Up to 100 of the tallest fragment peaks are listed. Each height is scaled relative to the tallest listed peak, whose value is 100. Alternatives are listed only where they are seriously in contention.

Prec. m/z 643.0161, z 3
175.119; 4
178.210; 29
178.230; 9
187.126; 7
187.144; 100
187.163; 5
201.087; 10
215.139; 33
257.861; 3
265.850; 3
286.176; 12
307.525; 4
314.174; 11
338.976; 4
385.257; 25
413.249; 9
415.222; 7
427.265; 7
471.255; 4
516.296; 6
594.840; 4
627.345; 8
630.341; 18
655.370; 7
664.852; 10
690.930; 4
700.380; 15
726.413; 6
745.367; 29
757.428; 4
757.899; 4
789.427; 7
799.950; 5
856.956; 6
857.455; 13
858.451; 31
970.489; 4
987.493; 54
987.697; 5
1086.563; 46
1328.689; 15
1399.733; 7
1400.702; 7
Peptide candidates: {"TLAEIAK[GG]VELDNMPLR": "99%"}
Theoretical neutral mass: 1926.0244 Da; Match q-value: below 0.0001; Precursor neutral mass: 1926.026 Da; Stretches of unproven order: T1-L2, P14-L15
Ions assigned: 175.119 [y1], 187.144 [a2], 201.087 [AE internal], 215.139 [b2], 286.176 [b3], 385.257 [y3], 413.249 [AK[GG]V internal], 415.222 [b4], 427.265 [IAK[GG] internal], 471.255 [K[GG]VE internal], 516.296 [y4], 630.341 [y5], 664.852 [y10++], 700.380 [y11++], 745.367 [y6], 856.956 [y14++], 857.455 [y14++ isotope], 858.451 [y7], 987.493 [y8], 1086.563 [y9], 1328.689 [y10], 1399.733 [y11]

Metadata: The sample was sourced from Homo sapiens. The peptides come from proteins digested with trypsin. Precursors were fragmented using HCD; instrument: Orbitrap Fusion Lumos.